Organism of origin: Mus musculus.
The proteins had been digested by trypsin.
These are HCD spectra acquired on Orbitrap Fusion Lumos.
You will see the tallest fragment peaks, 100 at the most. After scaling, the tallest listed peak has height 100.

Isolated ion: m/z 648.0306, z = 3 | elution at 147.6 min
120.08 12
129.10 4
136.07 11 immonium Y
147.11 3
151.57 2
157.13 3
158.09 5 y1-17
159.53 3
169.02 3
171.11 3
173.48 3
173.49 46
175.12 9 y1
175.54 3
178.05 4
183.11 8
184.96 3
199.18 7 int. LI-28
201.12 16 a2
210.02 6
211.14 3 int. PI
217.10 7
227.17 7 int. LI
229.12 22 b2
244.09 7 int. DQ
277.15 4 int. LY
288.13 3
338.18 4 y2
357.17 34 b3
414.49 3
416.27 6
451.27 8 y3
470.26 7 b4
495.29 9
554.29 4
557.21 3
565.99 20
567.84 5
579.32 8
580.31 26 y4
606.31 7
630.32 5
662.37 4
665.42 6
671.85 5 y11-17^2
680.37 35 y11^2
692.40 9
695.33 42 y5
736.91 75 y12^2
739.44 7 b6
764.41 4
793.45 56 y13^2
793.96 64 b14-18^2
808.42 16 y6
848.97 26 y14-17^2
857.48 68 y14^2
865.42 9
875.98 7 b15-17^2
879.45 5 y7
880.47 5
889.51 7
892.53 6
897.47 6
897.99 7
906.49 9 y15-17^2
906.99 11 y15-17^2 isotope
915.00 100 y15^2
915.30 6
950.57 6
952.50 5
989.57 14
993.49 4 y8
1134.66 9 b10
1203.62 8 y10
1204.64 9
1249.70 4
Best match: IDQLIRPINALDELYR, 0.99
Mods: none
Formula: C87H144N24O26
Precursor error: +0.8 ppm
Explained intensity: 71%
Cleavages seen: 14 of 15
Species: Mus musculus
Stretches of unproven order: P7-I8